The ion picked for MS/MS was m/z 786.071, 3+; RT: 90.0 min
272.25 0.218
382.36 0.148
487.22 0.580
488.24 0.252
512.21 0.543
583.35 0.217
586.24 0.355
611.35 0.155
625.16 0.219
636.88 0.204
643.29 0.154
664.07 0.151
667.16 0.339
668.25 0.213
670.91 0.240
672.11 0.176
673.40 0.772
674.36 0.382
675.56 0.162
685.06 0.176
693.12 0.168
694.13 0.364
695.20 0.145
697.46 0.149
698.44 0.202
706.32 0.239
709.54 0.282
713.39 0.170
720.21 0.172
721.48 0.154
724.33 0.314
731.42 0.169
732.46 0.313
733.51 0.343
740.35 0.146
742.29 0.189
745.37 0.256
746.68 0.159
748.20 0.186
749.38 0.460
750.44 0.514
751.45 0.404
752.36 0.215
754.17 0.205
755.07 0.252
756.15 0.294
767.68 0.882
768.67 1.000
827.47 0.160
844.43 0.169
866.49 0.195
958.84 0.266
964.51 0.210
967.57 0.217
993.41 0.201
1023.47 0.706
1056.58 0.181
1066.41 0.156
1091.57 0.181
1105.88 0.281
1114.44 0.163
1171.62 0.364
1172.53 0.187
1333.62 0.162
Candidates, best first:
  SNGLGPVVSGSTNYPVINC(+57.02)PPVK, probable, 90%
Modified residues: carbamidomethylation on C19
Chemical formula: C103H166N28O33S
Calculated monoisotopic mass: 2355.1893 Da
From protein: Bifunctional phosphoribosylaminoimidazole carboxylase/phosphoribosylaminoimidazole succinocarboxamide synthetase (Paics, Q9I7S8)
Location: 335-357
Observed mass: 2355.191 Da
Residues whose order the peaks leave open: S1-L4, P6-V7, S9-G10, S11-T12, P15-V16, I17-C19, P20-V22
Fragment annotation:
1023.47  y9+
512.21  y9++
586.24  b13++
667.16  b14++
724.33  b8+
1105.88  b22++
958.84  b19++
745.37  y13++
706.32  b8-H2O+
625.16  b7+
583.35  y5-NH3+
964.51  y18++
993.41  y19++
866.49  y16++
1056.58  b12+
1333.62  b14+
827.47  y7+

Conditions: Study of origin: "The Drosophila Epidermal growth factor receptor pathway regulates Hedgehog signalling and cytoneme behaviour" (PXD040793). The sample was sourced from Drosophila melanogaster. Sample conditions: material: whole larvae; genotype: act-Gal4, Gal80ts > UAS-Ihog-RFP; treatment: RFP-Trap pull-down of Ihog-RFP; time: 18 h transgene expression; extract: RFP-Trap immunoprecipitate. The digesting enzyme was trypsin. These are CID spectra acquired on LTQ Orbitrap Velos. The fragment scans are low resolution (about ±0.5 m/z).